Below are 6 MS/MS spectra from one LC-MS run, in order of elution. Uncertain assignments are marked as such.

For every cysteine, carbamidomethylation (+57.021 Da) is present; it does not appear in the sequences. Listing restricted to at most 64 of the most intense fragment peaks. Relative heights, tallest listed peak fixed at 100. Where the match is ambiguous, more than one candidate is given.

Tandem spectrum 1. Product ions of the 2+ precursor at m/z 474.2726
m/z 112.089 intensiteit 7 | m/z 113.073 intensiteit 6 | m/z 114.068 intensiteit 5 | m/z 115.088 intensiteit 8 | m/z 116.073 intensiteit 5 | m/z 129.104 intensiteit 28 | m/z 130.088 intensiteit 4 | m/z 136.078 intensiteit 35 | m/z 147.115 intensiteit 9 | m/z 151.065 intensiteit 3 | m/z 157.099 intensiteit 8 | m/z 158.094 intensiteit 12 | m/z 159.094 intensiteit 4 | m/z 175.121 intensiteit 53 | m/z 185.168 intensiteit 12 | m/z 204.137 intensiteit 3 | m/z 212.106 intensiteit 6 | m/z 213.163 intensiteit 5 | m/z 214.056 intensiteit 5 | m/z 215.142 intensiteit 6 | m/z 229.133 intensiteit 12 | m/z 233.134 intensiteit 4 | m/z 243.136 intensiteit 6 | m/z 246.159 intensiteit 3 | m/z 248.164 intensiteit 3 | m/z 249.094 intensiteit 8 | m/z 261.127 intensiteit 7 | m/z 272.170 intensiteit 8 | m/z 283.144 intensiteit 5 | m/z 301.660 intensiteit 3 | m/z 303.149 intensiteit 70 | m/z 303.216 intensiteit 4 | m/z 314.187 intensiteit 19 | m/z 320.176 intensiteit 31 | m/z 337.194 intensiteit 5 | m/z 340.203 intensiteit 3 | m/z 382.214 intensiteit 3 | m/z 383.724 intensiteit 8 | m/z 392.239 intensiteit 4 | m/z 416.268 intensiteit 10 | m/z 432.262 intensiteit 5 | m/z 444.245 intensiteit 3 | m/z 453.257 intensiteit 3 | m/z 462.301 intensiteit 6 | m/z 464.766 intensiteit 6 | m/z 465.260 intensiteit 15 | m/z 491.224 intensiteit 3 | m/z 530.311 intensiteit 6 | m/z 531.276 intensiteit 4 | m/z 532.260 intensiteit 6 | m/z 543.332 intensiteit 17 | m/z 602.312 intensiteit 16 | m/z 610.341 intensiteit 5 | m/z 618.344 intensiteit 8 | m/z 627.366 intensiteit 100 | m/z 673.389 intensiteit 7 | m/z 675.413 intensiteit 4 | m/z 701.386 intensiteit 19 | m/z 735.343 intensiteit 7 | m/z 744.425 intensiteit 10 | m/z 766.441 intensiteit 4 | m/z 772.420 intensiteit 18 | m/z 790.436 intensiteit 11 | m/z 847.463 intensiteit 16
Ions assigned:
mz,ion
147.115,y1 +K
248.164,y2 +T
462.301,y4 +TL
675.413,y6 +NV
790.436,y7 +D
847.463,y8 +G
157.099,b2 +VG
130.088,y1-NH3
129.104,a2
464.766,p-H2O^2+
465.260,p-NH3^2+
Candidate sequences:
1) VGDNVTLTK picked at isotope +1 (very likely)
Share of listed intensity explained: 15% | Bond coverage: 6 of 8 | Protein: Large ribosomal subunit assembly factor BipA (typA, A0AAW9JUU0) | Measured neutral mass: 946.531 Da (M+1 peak)

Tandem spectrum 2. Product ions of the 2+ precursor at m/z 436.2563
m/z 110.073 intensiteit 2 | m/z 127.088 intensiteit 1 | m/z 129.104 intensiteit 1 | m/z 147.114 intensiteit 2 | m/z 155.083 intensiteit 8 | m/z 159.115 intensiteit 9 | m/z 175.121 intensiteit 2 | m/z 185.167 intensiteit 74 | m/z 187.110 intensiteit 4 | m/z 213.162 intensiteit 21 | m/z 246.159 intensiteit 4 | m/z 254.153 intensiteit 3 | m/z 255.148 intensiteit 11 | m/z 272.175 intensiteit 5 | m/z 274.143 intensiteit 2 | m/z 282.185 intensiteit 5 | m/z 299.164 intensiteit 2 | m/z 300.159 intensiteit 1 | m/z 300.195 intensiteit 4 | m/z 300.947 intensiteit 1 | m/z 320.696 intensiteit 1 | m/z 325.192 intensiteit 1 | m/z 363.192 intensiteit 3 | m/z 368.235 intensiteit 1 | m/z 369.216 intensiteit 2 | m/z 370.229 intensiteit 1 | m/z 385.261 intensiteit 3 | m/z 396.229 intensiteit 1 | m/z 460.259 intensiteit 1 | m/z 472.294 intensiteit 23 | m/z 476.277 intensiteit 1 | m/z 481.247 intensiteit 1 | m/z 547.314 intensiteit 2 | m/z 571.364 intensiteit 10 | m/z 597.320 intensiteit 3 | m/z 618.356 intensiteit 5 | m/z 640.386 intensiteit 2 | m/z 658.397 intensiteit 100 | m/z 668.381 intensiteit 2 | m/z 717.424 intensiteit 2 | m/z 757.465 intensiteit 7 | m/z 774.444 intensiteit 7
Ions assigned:
mz,ion
147.114,y1 +K
363.192,y3 +SE
476.277,y4 +I
547.314,y5 +A
618.356,y6 +A
717.424,y7 +V
774.444,y8 +G
155.083,b2 +PG
254.153,b3 +V
325.192,b4 +A
396.229,b5 +A
129.104,y1-H2O
127.088,a2
368.235,a5
Candidate sequences:
1) PGVAAISEK (very likely)
Share of listed intensity explained: 12% | Bond coverage: 7 of 8 | Protein: Phosphoglycerate kinase (pgk, A0AAW9JT32) | Measured neutral mass: 870.498 Da

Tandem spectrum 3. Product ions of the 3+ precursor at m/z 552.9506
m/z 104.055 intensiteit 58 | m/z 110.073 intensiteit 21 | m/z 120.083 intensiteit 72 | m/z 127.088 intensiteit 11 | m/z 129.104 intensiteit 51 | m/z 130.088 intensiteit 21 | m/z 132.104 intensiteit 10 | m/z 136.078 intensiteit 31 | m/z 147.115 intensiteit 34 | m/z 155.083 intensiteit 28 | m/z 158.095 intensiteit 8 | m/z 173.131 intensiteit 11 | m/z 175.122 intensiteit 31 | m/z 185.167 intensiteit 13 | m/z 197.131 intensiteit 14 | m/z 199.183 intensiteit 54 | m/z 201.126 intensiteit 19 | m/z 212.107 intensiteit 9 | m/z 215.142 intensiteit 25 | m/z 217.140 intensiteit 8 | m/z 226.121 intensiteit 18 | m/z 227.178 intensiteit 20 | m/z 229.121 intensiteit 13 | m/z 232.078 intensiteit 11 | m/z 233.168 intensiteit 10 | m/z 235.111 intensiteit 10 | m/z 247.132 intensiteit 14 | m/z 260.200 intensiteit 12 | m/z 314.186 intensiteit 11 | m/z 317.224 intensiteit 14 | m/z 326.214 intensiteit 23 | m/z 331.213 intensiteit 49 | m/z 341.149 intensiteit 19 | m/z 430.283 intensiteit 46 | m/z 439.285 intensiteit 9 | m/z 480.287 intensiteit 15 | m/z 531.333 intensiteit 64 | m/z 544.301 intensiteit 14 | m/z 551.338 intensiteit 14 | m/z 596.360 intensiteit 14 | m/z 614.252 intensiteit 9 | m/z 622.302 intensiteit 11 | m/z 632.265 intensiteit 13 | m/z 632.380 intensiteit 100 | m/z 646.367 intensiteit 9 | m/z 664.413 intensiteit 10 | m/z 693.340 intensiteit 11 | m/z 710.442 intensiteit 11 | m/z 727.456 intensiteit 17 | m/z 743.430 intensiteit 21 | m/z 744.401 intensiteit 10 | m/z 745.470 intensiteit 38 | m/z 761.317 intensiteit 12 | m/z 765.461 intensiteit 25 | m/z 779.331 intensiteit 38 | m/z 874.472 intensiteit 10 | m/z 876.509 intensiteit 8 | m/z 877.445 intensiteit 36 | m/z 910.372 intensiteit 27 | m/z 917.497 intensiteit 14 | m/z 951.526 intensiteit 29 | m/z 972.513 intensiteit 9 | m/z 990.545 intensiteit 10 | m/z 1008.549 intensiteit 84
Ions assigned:
mz,ion
175.122,y1 +R
331.213,y3 +GV
430.283,y4 +V
531.333,y5 +T
632.380,y6 +T
745.470,y7 +L
876.509,y8 +M
632.265,b6
779.331,b7 +F
910.372,b8 +M
158.095,y1-NH3
314.186,y3-NH3
727.456,y7-H2O
226.121,b2-H2O
614.252,b6-H2O
761.317,b7-H2O
173.131,internal TV-CO
197.131,internal LT-H2O
201.126,internal TV
215.142,internal LT
235.111,internal SF
104.055,imm M
120.083,imm F
Candidate sequences:
1) DKEDGSFMLTTVGVR picked at isotope +2 (near certain)
Share of listed intensity explained: 47% | Bond coverage: 8 of 14 | Protein: endopeptidase La (RAK27_16835, A0AAW9K6K3) | Measured neutral mass: 1655.830 Da (M+2 peak)

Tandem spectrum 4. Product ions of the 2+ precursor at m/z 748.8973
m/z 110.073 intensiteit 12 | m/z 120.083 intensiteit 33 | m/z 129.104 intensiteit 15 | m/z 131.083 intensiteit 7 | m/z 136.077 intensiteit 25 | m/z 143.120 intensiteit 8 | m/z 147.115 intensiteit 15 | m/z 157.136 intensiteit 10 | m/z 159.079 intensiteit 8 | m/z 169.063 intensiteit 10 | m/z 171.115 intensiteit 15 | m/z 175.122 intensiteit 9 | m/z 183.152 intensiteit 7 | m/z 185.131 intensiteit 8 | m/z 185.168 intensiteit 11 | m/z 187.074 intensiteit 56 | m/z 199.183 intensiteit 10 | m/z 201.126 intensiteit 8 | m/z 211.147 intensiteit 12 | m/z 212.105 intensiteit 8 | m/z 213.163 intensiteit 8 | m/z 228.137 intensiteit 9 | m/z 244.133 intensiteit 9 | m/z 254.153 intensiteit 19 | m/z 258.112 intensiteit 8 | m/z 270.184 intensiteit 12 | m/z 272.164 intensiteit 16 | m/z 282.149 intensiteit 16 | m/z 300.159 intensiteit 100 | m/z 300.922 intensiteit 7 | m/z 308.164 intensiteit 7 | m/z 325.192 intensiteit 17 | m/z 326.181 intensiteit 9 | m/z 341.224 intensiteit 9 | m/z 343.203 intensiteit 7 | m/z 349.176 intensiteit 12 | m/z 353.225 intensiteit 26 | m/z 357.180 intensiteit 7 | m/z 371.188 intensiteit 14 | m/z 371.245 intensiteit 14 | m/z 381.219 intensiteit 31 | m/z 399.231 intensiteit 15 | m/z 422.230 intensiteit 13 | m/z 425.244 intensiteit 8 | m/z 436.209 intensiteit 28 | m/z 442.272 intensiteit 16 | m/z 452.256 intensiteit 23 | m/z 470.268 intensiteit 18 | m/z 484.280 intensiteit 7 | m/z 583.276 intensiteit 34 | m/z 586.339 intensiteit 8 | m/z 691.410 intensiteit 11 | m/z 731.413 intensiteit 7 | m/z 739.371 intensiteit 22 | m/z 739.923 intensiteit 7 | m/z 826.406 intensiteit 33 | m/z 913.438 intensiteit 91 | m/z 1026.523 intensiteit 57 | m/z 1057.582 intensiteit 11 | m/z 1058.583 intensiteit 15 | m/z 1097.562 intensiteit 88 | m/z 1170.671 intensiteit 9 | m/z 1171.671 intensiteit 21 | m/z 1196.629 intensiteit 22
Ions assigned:
mz,ion
147.115,y1 +K
349.176,y3 +SD
436.209,y4 +S
583.276,y5 +F
739.371,y7 +GV
826.406,y8 +S
913.438,y9 +S
1026.523,y10 +L
1097.562,y11 +A
1196.629,y12 +V
187.074,b2 +EG
300.159,b3 +L
399.231,b4 +V
470.268,b5 +A
129.104,y1-H2O
244.133,y2-H2O
169.063,b2-H2O
282.149,b3-H2O
381.219,b4-H2O
452.256,b5-H2O
159.079,a2
272.164,a3
442.272,a5
143.120,internal GL-CO
157.136,internal AL-CO
171.115,internal GL
185.131,internal AL
185.168,internal LV-CO
201.126,internal LS
213.163,internal LV
270.184,internal GLV
341.224,internal GLVA
120.083,imm F
Candidate sequences:
1) EGLVALSSGVFSSDK picked at isotope +1 (near certain)
Share of listed intensity explained: 71% | Bond coverage: 11 of 14 | Protein: Inositol monophosphatase family protein (RAK27_16770, A0AAW9JXD4) | Measured neutral mass: 1495.780 Da (M+1 peak)

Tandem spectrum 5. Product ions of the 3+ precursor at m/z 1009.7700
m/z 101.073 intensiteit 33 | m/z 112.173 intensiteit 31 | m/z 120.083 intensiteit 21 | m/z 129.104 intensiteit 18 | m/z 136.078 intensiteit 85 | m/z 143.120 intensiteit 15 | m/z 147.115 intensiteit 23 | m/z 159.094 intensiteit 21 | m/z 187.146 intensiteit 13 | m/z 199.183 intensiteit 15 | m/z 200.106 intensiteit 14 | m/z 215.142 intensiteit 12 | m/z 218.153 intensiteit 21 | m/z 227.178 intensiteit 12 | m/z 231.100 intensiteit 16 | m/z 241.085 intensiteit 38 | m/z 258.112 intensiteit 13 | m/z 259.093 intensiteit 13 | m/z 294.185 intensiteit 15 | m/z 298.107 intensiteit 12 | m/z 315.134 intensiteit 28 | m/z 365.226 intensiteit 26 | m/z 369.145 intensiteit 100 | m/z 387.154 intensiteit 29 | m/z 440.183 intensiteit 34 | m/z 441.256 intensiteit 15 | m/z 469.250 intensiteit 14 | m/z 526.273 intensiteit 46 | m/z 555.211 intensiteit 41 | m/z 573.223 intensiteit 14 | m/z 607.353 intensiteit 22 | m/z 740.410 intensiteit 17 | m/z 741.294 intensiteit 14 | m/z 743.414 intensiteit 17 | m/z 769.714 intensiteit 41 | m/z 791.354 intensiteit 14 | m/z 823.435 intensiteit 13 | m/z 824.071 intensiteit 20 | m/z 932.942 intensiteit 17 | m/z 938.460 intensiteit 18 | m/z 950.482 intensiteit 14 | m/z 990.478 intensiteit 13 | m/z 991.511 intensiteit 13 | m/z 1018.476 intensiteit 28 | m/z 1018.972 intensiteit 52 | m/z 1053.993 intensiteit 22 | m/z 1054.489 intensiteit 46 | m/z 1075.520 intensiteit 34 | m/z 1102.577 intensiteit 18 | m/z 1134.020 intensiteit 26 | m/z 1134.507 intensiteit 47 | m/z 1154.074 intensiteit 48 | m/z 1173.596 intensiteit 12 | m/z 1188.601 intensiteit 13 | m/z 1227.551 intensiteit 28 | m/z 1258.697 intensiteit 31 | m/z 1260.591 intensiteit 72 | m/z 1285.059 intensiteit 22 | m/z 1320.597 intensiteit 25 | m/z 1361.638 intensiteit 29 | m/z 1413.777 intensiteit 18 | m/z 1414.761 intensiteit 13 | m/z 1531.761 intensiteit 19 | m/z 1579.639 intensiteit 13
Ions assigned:
mz,ion
147.115,y1 +K
218.153,y2 +A
365.226,y3 +F
607.353,y5 +LE
823.435,y7 +TD
938.460,y8 +D
1075.520,y9 +H
1188.601,y10 +L
932.942,y16^2+
1018.972,y18^2+ +GN[+0.9840]
1054.489,y19^2+ +A
1134.507,y20^2+ +C
1227.551,y21^2+ +W
1285.059,y22^2+ +D
1320.597,y23^2+ +A
259.093,b2 +EE
387.154,b3 +Q
573.223,b5 +AD
129.104,y1-H2O
241.085,b2-H2O
369.145,b3-H2O
440.183,b4-H2O
555.211,b5-H2O
741.294,b6-H2O
231.100,a2
315.134,internal QAD
101.073,imm Q
120.083,imm F
159.094,imm W
Candidate sequences:
1) EEQADWCAGN[+0.9840]GVEMEMLHDTDLEFAK picked at isotope +1 (very likely)
Share of listed intensity explained: 51% | Bond coverage: 16 of 25 | Protein: Thiol peroxidase (tpx, A0AAW9K8T2) | Measured neutral mass: 3026.288 Da (M+1 peak)

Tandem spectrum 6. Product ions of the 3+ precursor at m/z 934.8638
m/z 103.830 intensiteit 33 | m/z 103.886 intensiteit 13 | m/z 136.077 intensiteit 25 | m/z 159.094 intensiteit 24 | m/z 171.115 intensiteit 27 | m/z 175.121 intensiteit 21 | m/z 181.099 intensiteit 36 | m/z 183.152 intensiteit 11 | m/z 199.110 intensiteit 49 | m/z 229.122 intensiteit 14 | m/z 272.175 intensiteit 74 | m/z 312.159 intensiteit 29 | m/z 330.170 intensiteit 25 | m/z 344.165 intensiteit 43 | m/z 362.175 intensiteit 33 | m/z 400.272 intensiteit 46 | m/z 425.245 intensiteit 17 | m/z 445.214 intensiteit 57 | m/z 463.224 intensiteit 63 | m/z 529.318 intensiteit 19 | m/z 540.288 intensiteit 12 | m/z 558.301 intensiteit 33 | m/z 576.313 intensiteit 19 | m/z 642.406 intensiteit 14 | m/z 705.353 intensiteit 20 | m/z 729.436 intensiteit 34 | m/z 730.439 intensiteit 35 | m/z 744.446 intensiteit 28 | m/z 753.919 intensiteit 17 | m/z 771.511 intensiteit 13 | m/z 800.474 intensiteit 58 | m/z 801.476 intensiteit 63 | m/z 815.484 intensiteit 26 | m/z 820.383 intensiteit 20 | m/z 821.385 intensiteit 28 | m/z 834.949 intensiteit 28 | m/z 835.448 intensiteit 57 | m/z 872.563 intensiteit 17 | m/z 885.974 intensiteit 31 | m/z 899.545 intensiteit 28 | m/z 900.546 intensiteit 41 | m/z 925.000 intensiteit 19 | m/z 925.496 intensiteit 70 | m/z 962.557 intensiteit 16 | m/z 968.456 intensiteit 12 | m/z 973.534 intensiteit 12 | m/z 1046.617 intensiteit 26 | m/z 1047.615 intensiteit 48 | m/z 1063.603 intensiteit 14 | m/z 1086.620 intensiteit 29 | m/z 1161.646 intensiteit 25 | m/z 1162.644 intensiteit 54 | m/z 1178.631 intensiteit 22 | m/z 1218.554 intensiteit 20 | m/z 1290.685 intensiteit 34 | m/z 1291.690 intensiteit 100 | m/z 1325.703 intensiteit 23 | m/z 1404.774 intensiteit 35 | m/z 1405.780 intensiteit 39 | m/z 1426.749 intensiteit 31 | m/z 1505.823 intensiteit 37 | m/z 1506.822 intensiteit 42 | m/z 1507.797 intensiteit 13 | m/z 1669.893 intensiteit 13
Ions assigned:
mz,ion
771.511,y7
973.534,b9
1086.620,b10 +L
834.949,b16^2+
835.448,b16^2+ iso1
Candidate sequences:
1) LQANAHPIQLPIGAEDNFTGIIDLIK picked at isotope +1 (toss-up)
Measured neutral mass: 2801.570 Da (M+1 peak)

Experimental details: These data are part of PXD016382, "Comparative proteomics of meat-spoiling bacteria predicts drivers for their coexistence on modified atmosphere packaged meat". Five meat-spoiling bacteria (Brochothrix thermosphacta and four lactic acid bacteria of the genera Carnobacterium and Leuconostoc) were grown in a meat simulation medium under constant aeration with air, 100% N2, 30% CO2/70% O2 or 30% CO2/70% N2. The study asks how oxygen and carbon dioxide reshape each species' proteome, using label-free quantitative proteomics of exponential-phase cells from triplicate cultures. Recorded for this sample: material: bacterial cells; medium: meat simulation medium; time: exponential growth phase. The protease here was trypsin. Setup: Q Exactive HF-X, HCD.